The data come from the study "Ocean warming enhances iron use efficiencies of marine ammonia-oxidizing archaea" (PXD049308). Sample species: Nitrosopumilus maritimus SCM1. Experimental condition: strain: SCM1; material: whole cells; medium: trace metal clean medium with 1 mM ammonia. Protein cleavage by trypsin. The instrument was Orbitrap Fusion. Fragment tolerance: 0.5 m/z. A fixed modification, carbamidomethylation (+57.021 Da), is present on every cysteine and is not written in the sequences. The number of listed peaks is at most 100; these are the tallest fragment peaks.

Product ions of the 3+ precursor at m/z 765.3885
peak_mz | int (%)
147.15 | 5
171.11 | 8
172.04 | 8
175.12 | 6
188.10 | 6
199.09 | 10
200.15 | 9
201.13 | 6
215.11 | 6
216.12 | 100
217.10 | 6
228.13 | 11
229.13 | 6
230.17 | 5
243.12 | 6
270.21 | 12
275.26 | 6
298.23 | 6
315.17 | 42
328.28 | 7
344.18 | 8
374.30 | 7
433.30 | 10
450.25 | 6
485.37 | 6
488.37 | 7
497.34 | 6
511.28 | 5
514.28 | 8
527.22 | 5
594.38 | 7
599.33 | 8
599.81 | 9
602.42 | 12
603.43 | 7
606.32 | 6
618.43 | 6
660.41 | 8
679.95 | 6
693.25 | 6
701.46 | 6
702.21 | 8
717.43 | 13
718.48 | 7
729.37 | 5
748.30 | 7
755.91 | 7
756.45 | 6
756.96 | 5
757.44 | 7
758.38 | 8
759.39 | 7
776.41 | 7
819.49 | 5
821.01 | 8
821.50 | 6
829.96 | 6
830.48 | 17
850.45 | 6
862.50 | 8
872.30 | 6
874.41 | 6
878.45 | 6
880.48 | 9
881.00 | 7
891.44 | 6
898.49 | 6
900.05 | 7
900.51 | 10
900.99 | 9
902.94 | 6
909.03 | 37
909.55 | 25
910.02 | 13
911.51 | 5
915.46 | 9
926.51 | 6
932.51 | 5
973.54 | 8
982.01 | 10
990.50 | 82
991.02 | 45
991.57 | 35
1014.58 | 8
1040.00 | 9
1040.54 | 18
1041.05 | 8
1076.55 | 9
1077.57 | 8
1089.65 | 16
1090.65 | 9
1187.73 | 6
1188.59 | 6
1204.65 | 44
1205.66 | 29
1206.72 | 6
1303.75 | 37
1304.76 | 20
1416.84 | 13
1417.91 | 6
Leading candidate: TNVYGTQNLVDVCLDNNVKK - 99%
Modifications: only the fixed ones; Calculated mass: 2293.1372 Da; Precursor error: +2.8 ppm; Bonds covered: 16 of 19; From protein: Polysaccharide biosynthesis protein CapD (Nmar_0146, A9A1S5); Species: Nitrosopumilus maritimus; Order not shown by the fragments: T1-N2, Q7-N8, V12-C13
Ion assignments: 147.15 is y1; 199.09 is b2-NH3; 216.12 is b2; 275.26 is y2; 298.23 is b3-NH3; 315.17 is b3; 374.30 is y3; 488.37 is y4; 602.42 is y5; 618.43 is b6-H2O; 717.43 is y6; 718.48 is y6 isotope; 829.96 is y14^2+; 830.48 is y7; 878.45 is b8; 880.48 is y15^2+; 909.03 is y16^2+; 973.54 is b9-H2O or y8-NH3; 990.50 is y8 or y17^2+; 1040.00 is y18^2+; 1089.65 is y9; 1204.65 is y10; 1303.75 is y11; 1416.84 is y12; 1417.91 is y12 isotope